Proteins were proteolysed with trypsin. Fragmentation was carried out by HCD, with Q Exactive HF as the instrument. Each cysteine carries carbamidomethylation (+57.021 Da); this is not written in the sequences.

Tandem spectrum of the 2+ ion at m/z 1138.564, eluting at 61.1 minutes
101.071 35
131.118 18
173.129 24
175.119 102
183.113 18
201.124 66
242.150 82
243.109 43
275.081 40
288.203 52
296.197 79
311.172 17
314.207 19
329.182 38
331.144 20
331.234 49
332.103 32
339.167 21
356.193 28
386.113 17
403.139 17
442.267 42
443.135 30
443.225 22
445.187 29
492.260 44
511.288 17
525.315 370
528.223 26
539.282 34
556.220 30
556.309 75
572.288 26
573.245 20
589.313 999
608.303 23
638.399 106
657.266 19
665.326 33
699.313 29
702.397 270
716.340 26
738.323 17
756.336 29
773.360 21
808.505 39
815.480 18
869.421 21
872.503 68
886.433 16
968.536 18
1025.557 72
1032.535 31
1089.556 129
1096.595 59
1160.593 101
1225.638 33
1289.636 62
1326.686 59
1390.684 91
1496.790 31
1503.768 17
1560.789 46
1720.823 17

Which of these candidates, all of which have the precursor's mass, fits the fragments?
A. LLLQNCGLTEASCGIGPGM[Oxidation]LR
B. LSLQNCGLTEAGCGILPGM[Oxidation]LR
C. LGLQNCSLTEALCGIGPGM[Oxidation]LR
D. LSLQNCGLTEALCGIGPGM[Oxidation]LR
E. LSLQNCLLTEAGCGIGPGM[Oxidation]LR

B. Matched b and y fragment ions: 4 for A, 21 for B, 11 for C, 18 for D and 11 for E.

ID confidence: 0.99
Annotation: immonium Q (101.07) | a2+ (173.13) | y1+ (175.12) | b2-H2O+ (183.11) | b2+ (201.12) | int LQ (242.15) | int QN (243.11) | int NC (275.08) | y2+ (288.20) | b3-H2O+ (296.20) | int SLQ-H2O (311.17) | b3+ (314.21) | int SLQ (329.18) | int CGL (331.14) | int NCG (332.10) | int LQN (356.19) | int QNC (403.14) | b4+ (442.27) | int SLQN (443.23) | int NCGL (445.19) | y4+ (492.26) | y5-CH4SO+ (525.32) | b5-NH3+ (539.28) | b5+ (556.31) | y5-NH3+ (572.29) | y5+ (589.31) | y6-CH4SO+ (638.40) | b6-NH3+ (699.31) | y6+ (702.40) | b6+ (716.34) | b7-NH3+ (756.34) | b7+ (773.36) | y8-CH4SO+ (808.51) | y7+ (815.48) | b8-NH3+ (869.42) | y8+ (872.50) | y9-CH4SO+ (968.54) | y10-CH4SO+ (1025.56) | y9+ (1032.54) | y10+ (1089.56) | y11-CH4SO+ (1096.60) | y11+ (1160.59) | y12-CH4SO+ (1225.64) | y12+ (1289.64) | y13-CH4SO+ (1326.69) | y13+ (1390.68) | y15-CH4SO+ (1496.79) | y14+ (1503.77) | y15+ (1560.79) | y16+ (1720.82)